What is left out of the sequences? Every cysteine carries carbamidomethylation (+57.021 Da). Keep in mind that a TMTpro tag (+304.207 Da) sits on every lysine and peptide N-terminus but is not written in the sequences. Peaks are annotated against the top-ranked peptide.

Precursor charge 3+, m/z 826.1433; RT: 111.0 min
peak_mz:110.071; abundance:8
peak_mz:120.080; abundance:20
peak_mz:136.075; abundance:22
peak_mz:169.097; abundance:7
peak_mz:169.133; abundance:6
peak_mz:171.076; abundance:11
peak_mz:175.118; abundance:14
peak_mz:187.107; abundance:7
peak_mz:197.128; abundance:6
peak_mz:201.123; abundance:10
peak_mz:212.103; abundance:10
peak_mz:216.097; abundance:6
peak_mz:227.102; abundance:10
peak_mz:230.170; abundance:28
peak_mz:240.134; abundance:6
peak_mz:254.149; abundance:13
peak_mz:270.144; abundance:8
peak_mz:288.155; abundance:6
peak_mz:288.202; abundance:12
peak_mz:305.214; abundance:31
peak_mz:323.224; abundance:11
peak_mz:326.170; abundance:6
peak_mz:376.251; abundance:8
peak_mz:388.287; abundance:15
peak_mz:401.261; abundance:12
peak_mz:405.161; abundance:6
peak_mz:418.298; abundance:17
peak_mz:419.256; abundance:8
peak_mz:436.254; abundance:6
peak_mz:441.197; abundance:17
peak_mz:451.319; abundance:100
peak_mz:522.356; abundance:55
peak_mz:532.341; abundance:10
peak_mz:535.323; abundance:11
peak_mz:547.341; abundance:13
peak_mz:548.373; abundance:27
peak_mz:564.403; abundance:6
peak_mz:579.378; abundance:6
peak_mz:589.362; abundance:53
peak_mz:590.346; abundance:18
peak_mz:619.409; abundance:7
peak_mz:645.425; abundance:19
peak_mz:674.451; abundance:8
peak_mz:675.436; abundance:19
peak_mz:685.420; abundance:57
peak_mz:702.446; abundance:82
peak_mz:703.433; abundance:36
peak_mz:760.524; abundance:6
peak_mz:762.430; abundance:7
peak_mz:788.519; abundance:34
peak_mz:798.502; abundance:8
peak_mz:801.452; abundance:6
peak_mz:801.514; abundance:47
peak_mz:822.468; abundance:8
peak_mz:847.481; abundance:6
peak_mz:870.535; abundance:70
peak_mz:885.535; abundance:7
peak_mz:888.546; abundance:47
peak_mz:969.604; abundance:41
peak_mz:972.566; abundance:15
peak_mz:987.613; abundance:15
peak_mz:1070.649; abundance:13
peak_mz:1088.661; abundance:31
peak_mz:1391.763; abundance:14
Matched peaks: 136.08: imm(Y), 169.10: internal VS-H2O, 187.11: internal VS, 201.12: internal VT, 270.14: internal SVT-H2O, 288.16: internal SVT, 305.21: intact tag, 405.16: internal TSTD, 419.26: b(1), 451.32: y(1), 522.36: y(2), 532.34: b(2), 589.36: b(3), 674.45: a(4), 685.42: y(3), 702.45: b(4), 798.50: y(4), 801.51: b(5), 870.54: b(6)-H2O, 885.54: y(5), 888.55: b(6), 969.60: b(7)-H2O, 972.57: y(6), 987.61: b(7), 1070.65: b(8)-H2O, 1088.66: b(8), 1391.76: b(11)
Candidates, best first:
1) NLGIVSVTSTDISSLYAK | near certain, 99%
Modifications: only the fixed ones | Share of listed intensity explained: 62% | Protein: tRNA (guanine(27)-N(2))-dimethyltransferase (Trmt1l, A2RSY6) | Position in protein: 386-403 | Protein's organism: Mus musculus | Neutral mass: 2475.408 Da

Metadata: Origin (species): Mus musculus. Experimental condition: material: chondrocytes; extract: total protein (unenriched); fraction: 04. Protein cleavage by trypsin. Spectra from Orbitrap Fusion Lumos.